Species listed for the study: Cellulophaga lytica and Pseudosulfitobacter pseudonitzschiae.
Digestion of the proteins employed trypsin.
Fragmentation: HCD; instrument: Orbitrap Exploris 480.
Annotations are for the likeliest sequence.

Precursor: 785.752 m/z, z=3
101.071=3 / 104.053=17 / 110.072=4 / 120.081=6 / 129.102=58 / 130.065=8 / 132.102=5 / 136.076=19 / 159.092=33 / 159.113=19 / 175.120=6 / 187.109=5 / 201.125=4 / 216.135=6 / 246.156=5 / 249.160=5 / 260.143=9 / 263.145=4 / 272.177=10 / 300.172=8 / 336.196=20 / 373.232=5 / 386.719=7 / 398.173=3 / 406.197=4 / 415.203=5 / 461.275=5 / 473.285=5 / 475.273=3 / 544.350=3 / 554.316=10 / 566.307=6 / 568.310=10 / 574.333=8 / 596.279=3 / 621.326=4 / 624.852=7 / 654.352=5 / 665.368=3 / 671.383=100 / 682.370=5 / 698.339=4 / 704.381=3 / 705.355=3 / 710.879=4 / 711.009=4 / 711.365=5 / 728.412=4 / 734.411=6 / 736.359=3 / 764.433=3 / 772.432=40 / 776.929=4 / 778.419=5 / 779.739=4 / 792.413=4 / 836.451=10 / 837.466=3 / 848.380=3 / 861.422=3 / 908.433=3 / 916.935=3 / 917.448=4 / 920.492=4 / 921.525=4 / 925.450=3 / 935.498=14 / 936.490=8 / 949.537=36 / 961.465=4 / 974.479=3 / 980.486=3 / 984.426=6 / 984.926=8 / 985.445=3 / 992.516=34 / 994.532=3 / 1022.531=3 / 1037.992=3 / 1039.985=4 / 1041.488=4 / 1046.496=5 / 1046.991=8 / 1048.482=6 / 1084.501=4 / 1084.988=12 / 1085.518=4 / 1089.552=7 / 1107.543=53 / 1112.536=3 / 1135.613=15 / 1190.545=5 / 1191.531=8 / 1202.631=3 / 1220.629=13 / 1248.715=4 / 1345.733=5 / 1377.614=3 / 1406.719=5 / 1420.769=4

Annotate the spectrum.
  136.08 imm(Y)
  159.09 imm(W)
  175.12 y1
  216.14 b2
  272.18 int IW-28
  300.17 int IW
  336.20 y6^2
  386.72 y7^2
  406.20 int LEY
  473.29 y4
  475.27 b8^2
  544.35 b5
  568.31 b9^2
  574.33 y5
  624.85 b10^2
  654.35 y6-17
  671.38 y6
  682.37 b11^2
  710.88 b12^2
  772.43 y7
  779.74 precursor-18^3
  792.41 b13^2
  836.45 b7
  935.50 y8
  949.54 b8
  992.52 y9
  1089.55 y10-18
  1107.54 y10
  1135.61 b9
  1202.63 y11-18
  1220.63 y11
  1248.72 b10
  1345.73 b11-18
  1406.72 y12
  1420.77 b12

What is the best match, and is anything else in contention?
SKSKLEYIWLDGYTPTANLR
Conf.: 0.99

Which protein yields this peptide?
Glutamine synthetase (Celly_2396, F0RH09, Cellulophaga lytica), residues 2 to 21.

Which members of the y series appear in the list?
y1, y4, y5, y6, y7, y8, y9, y10, y11 and y12.

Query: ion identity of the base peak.
At m/z 671.383: y6, corresponding to the last 6 residues (PTANLR), charge 1+.

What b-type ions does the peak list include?
b2, b5, b7, b8, b9, b10, b11, b12 and b13.